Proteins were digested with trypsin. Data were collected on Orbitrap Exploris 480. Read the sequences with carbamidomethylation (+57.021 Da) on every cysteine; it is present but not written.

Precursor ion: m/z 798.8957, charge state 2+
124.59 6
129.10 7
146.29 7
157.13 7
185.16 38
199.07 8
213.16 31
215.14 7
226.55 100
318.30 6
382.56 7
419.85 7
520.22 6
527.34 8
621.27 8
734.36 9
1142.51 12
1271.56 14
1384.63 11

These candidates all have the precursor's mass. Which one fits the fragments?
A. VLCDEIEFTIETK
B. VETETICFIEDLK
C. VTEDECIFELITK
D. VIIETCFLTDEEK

D; VIIETCFLTDEEK.

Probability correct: 0.99
Annotation:
520.22: y4
621.27: y5 +T
734.36: y6 +L
1142.51: y9 +TCF
1271.56: y10 +E
1384.63: y11 +I
213.16: b2 +VI
129.10: y1-H2O
185.16: a2
215.14: internal-LT